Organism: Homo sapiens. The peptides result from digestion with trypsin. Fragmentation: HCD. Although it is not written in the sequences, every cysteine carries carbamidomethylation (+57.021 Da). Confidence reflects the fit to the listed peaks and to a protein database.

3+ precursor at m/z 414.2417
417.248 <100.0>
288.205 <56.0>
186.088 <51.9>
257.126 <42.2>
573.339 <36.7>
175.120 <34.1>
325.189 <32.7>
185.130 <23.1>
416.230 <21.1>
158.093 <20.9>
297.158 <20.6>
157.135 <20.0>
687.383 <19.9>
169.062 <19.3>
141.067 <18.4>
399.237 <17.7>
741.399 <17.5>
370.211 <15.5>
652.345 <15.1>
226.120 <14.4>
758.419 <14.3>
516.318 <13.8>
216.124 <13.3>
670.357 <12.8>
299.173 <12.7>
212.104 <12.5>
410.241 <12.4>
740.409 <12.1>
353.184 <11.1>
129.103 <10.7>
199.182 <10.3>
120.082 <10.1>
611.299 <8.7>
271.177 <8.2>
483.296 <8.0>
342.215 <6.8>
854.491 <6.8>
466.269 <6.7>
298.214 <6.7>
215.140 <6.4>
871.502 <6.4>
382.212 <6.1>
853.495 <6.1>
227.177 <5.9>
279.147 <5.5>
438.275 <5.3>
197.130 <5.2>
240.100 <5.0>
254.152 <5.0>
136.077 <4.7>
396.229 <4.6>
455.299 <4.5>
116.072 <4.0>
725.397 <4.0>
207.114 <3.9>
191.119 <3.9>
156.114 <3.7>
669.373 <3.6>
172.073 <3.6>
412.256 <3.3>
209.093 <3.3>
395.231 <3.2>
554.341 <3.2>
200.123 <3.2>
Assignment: ANALLANGVELR (confidence 99%)
Mods: none; Explained intensity: 71%; Bonds covered: 10 of 11; Source protein: Tumor necrosis factor (TNF, P01375); Location: 109-120; Organism: Homo sapiens; Neutral mass: 1239.703 Da; Residues whose order the peaks leave open: A1-N2
Labelled peaks: y1 +R = 175.12; y2 +L = 288.21; y3 +E = 417.25; y4 +V = 516.32; y5 +G = 573.34; y6 +N = 687.38; y7 +A = 758.42; y8 +L = 871.50; b2 +AN = 186.09; b3 +A = 257.13; b4 +L = 370.21; b5 +L = 483.30; b8 +ANG = 725.40; y2-NH3 = 271.18; y3-H2O = 399.24; y3-H2O++ = 200.12; y6-H2O = 669.37; y6-NH3 = 670.36; y7-H2O = 740.41; y7-NH3 = 741.40; y8-H2O = 853.50; b2-NH3 = 169.06; b3-NH3 = 240.10; b4-NH3 = 353.18; b5-NH3 = 466.27; a2 = 158.09; a4 = 342.22; a5 = 455.30; internal AL-CO = 157.14; internal NG = 172.07; internal AL = 185.13; internal LL-CO = 199.18; internal LL = 227.18; internal ALL = 298.21; internal NAL = 299.17; internal NALL = 412.26